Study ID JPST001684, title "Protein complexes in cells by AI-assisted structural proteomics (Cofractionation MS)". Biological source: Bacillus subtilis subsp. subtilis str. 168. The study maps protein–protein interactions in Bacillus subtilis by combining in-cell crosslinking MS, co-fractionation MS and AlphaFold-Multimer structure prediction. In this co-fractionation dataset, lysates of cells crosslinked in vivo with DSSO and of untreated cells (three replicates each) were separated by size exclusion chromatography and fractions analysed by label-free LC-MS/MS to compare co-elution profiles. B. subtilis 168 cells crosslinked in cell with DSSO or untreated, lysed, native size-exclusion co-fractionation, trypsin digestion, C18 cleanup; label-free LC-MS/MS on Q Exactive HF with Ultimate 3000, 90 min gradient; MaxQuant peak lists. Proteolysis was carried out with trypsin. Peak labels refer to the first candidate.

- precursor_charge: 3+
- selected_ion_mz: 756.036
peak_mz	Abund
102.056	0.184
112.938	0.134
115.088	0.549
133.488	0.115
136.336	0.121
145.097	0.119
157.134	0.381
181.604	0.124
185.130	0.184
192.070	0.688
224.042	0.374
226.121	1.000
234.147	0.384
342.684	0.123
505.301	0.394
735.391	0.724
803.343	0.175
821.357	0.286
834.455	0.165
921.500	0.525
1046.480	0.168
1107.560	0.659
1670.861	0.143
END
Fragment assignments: 226.12 [int. PQ] | 735.39 [y7] | 1107.56 [y11] | 921.50 [y9] | 505.30 [y5] | 234.15 [y2] | 157.13 [a2] | 821.36 [b7] | 102.06 [Imm-E] | 185.13 [b2] | 803.34 [b7-H2O] | 1046.48 [b9] | 834.46 [y8]
Best hit: AIEQM(+15.99)TMPQLGESVTEGTISK
Confidence: 0.50
Not ruled out: AIEQMTM(+15.99)PQLGESVTEGTISK (0.40)
Organism: Bacillus subtilis | Measured neutral mass: 2265.086 Da